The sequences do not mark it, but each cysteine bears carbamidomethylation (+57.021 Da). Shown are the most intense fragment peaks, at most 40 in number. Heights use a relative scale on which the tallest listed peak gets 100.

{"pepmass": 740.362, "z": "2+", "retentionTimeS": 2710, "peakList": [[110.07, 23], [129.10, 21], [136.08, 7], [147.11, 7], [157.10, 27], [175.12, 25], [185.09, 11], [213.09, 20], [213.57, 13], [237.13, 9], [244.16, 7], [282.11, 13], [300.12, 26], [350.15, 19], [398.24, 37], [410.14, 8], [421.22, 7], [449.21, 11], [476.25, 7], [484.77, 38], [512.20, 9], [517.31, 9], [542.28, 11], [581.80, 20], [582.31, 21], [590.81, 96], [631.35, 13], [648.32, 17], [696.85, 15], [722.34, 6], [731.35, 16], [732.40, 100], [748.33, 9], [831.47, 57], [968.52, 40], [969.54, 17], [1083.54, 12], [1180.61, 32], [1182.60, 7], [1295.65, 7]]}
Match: SPDPDHVTNTQLR, 0.99
Chemical formula: C61H98N20O23 | Intensity explained: 84% | Bonds covered: 10 of 12 | Order taken from the database: T10-L12
What each peak is: {"y6": 732.40, "y10++": 590.81, "y7": 831.47, "y8": 968.52, "y8++": 484.77, "y10": 1180.61, "a2": 157.10, "b3": 300.12, "y1": 175.12, "imm. H": 110.07, "y10-H2O++ 13C": 582.31, "internal-PD": 213.09, "y10-H2O++": 581.80, "internal-PDH": 350.15, "y11++": 648.32, "precursor-H2O++": 731.35, "y12++": 696.85, "y5": 631.35, "b3-H2O": 282.11, "y9": 1083.54, "internal-PDHV": 449.21, "y9++": 542.28, "b2": 185.09, "b5": 512.20, "internal-HV": 237.13, "b7": 748.33, "y4": 517.31, "y11": 1295.65, "y8-NH3++": 476.25}

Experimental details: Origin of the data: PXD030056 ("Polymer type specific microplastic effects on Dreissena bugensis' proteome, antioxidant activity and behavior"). Sample origin: Dreissena rostriformis bugensis. Sample conditions: material: digestive gland. Digested with trypsin. Spectra were acquired on Q Exactive HF-X.